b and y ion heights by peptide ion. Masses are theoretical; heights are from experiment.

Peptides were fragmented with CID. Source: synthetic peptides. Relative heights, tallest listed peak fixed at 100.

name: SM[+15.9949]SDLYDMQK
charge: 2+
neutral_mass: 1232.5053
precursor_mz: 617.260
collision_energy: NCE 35
productMz: [235.075,275.171,322.107,342.655,399.197,406.212,437.134,456.710,500.226,521.239,550.218,573.744,684.302,713.281,797.386,828.308,912.413,959.349,999.445,1087.407,1146.481]
abundance: [20.47,3.11,4.24,1.32,0.43,14.34,9.37,0.84,2.00,32.47,12.05,6.46,42.80,11.03,18.92,9.64,20.45,4.64,100.00,7.98,0.05]
ion: ["b2","y2","b3","y5++","y6++","y3","b4","y7++","y8++","y4","b5","y9++","y5","b6","y6","b7","y7","b8","y8","b9","y9"]

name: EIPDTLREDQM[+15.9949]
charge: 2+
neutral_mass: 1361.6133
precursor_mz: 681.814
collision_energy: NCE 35
productMz: [243.134,294.112,340.187,404.187,409.139,413.227,454.711,455.214,477.748,512.224,535.262,538.181,556.261,560.751,599.291,617.293,669.345,694.282,807.367,825.446,908.414,954.489,1023.441,1069.516,1120.494,1197.575,1233.578]
abundance: [0.46,1.01,0.07,0.07,0.67,0.10,0.31,0.31,0.01,0.11,0.13,1.35,0.32,100.00,0.83,1.53,0.43,4.50,2.83,0.83,1.85,0.56,0.63,1.10,6.27,1.61,0.01]
ion: ["b2","y2","b3","y6++","y3","b7++","y7++","b4","b8++","y8++","b9++","y4","b5","y9++","b10++","y10++","b6","y5","y6","b7","y7","b8","y8","b9","y9","b10","y10"]

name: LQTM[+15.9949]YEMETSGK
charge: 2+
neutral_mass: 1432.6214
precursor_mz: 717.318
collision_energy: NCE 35
productMz: [204.134,242.150,291.166,326.652,343.198,392.214,490.233,521.257,546.223,596.747,652.297,653.296,660.776,781.340,782.339,913.379,944.403,1042.422,1091.438,1143.470,1192.486,1230.502,1287.523,1320.545]
abundance: [0.40,15.56,4.42,1.85,3.52,11.11,3.49,8.54,0.76,20.56,25.44,8.61,8.76,14.83,8.39,3.14,25.93,4.82,18.03,2.67,100.00,1.69,0.43,0.41]
ion: ["y2","b2","y3","y6++","b3","y4","b4","y5","y9++","y10++","y6","b5","y11++","y7","b6","b7","y8","b8","y9","b9","y10","b10","b11","y11"]

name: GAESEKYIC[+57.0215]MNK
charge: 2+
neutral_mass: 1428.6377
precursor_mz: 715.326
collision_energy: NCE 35
productMz: [258.108,261.156,301.643,345.140,383.174,392.196,474.183,478.738,543.260,552.227,585.252,586.776,602.278,651.297,665.311,686.815,765.341,828.374,878.425,956.469,1038.456,1085.512,1169.497,1172.544,1283.539,1301.586]
abundance: [4.91,17.60,0.18,4.98,0.35,24.84,15.55,4.18,3.40,84.81,1.19,67.97,13.23,37.28,47.12,6.29,37.82,100.00,68.26,67.58,27.73,17.50,27.15,19.57,20.65,13.42]
ion: ["b3","y2","b6++","b4","b7++","y3","b5","y7++","y8++","y4","b10++","y9++","b6","y10++","y5","y11++","b7","y6","b8","y7","b9","y8","b10","y9","b11","y10"]

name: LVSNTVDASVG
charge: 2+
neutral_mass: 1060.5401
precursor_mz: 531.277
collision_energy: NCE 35
productMz: [175.108,213.160,262.140,300.192,333.177,414.235,515.282,547.272,614.351,648.320,729.378,762.363,800.415,849.395,887.447,948.463,986.515]
abundance: [56.51,4.98,33.20,4.50,28.39,46.02,51.90,3.51,6.00,24.05,28.81,2.66,53.35,2.61,100.00,0.58,1.87]
ion: ["y2","b2","y3","b3","y4","b4","b5","y6","b6","y7","b7","y8","b8","y9","b9","y10","b10"]

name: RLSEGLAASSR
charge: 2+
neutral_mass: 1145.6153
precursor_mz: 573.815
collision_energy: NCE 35
productMz: [175.119,246.132,262.151,270.192,272.148,331.185,349.183,357.224,364.208,399.727,420.220,439.222,443.243,486.267,491.257,543.289,604.341,656.373,661.363,727.410,790.405,798.447,877.437,885.479,972.511,990.521]
abundance: [17.76,1.46,5.38,11.06,1.93,3.81,5.81,8.54,7.18,2.11,10.28,2.53,2.88,84.67,18.71,25.56,6.96,32.03,100.00,42.19,10.85,63.87,46.24,32.25,42.60,67.48]
ion: ["y1","y5++","y2","b2","b5++","y7++","y3","b3","b7++","b8++","y4","y9++","b9++","b4","y5","b5","y6","b6","y7","b7","y8","b8","y9","b9","b10","y10"]

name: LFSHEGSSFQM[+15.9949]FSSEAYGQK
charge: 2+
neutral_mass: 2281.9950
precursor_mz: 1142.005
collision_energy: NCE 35
productMz: [332.193,485.251,495.256,566.293,614.293,646.285,671.315,695.336,751.324,758.347,763.335,782.368,794.840,835.362,845.379,859.362,869.400,894.880,899.883,976.412,992.447,1004.923,1011.929,1016.468,1085.463,1120.506,1163.504,1267.541,1291.562,1414.610,1438.631,1501.642,1525.663,1588.674,1612.695,1669.716,1717.716,1788.753,1798.759,1935.818,1951.817]
abundance: [8.46,8.38,28.59,38.65,46.53,1.90,15.27,21.12,2.75,28.71,0.76,33.11,1.96,1.06,18.04,2.37,74.27,5.46,3.85,9.77,34.06,10.88,100.00,47.22,18.03,67.63,33.50,28.12,31.79,41.80,29.42,16.80,37.26,10.44,24.41,94.14,21.69,21.14,29.37,1.41,22.92]
ion: ["y3","b4","y4","y5","b5","y11++","b6","y6","b13++","b7","y13++","y7","b14++","y15++","b8","b15++","y8","b16++","y16++","b17++","b9","b18++","y18++","y9","y19++","b10","y10","b11","y11","b12","y12","b13","y13","b14","y14","y15","b15","b16","y16","y17","b17"]

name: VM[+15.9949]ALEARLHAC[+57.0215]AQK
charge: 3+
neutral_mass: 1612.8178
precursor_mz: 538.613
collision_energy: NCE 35
productMz: [247.111,275.171,289.142,318.148,346.208,357.671,394.210,414.213,431.232,492.264,519.282,527.782,554.800,560.275,577.276,592.304,631.312,648.846,670.334,684.364,714.335,734.363,757.882,787.413,827.419,900.497,1037.556,1108.593,1183.600,1339.661]
abundance: [6.06,0.47,0.35,4.08,1.16,1.47,1.03,0.38,3.24,3.72,5.06,15.36,0.40,3.02,2.97,10.85,2.17,18.04,2.46,100.00,2.05,7.14,16.15,0.48,0.46,1.23,0.05,0.22,0.15,0.13]
ion: ["b2","y2","y5++","b3","y3","y6++","b7++","y7++","b4","y8++","b9++","y9++","b10++","b5","y5","y10++","b6","y11++","b12++","y12++","y6","b13++","y13++","b7","y7","b8","b9","b10","y10","b12"]

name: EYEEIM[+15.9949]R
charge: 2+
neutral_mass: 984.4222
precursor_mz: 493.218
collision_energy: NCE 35
productMz: [175.119,282.644,293.113,322.154,347.165,422.156,428.697,435.238,551.198,564.281,664.282,693.324,811.318,856.387]
abundance: [10.19,0.52,5.84,93.07,20.64,4.02,3.20,100.00,2.48,54.64,2.28,21.62,4.33,1.67]
ion: ["y1","y4++","b2","y2","y5++","b3","y6++","y3","b4","y4","b5","y5","b6","y6"]

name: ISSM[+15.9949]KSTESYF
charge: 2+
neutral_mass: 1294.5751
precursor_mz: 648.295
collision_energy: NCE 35
productMz: [201.123,282.147,288.155,329.150,376.186,416.182,435.191,440.708,484.224,545.224,548.237,563.286,565.755,591.753,650.318,733.304,751.365,861.399,880.408,967.440,1008.434,1095.466,1130.503,1182.498]
abundance: [7.15,1.24,0.87,73.97,1.73,30.98,18.84,5.55,21.41,15.64,98.58,21.70,100.00,26.95,0.07,16.87,22.80,23.35,90.48,99.71,11.43,48.10,35.86,17.61]
ion: ["b2","b5++","b3","y2","b7++","y3","b4","b8++","b9++","y4","y9++","b5","b10++","y10++","b6","y6","b7","y7","b8","b9","y8","y9","b10","y10"]

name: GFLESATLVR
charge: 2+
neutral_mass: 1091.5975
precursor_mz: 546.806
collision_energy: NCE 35
productMz: [175.119,205.097,274.187,280.182,318.181,387.271,388.219,444.761,447.224,488.319,518.295,534.256,559.356,605.293,646.388,706.341,775.431,819.425,888.515,918.493]
abundance: [8.86,15.56,21.42,0.12,26.78,21.11,2.68,59.03,36.50,56.49,1.55,18.51,45.87,29.13,100.00,12.08,74.07,15.86,30.49,22.83]
ion: ["y1","b2","y2","y5++","b3","y3","y7++","y8++","b4","y4","y9++","b5","y5","b6","y6","b7","y7","b8","y8","b9"]